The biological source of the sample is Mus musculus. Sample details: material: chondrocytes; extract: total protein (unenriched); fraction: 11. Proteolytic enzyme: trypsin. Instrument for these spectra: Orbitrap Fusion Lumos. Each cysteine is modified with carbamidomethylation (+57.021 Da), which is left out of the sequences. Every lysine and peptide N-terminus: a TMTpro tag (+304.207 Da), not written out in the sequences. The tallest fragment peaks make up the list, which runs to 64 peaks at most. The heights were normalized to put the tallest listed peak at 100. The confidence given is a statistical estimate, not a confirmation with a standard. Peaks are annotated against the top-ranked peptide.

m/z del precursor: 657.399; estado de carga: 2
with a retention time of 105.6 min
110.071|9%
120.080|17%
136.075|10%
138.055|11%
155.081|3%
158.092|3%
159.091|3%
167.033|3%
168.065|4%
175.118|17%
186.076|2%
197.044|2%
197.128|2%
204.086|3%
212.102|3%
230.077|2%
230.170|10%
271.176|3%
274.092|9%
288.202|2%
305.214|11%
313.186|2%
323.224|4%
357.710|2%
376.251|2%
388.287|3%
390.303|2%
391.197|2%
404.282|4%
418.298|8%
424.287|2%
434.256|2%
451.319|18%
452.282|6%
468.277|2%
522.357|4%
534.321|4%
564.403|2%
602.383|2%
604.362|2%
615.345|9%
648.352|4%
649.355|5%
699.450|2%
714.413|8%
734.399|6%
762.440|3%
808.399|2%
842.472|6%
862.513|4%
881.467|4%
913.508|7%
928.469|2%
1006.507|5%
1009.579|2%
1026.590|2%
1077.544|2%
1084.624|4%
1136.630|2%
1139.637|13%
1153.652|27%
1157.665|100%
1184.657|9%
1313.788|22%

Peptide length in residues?
8 residues.

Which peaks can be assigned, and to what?
175.12 = y1 | 288.20 = y2 | 699.45 = y6 | 862.51 = y7 | 452.28 = b1 | 615.35 = b2 | 714.41 = b3 | 842.47 = b4 | 913.51 = b5 | 1026.59 = b6 | 158.09 = y1-NH3 | 271.18 = y2-NH3 | 424.29 = a1 | 1313.79 = p | 313.19 = internal QAL | 391.20 = internal YVQ | 120.08 = imm F | 136.08 = imm Y | 305.21 = intact tag

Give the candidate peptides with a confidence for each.
1. FYVQALLR, probability 99%

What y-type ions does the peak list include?
y1, y2, y6 and y7.

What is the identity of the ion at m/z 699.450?
The peak at m/z 699.450 is the ion y6, which here means the last 6 residues (VQALLR), charge 1+.

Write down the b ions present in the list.
b1, b2, b3, b4, b5 and b6.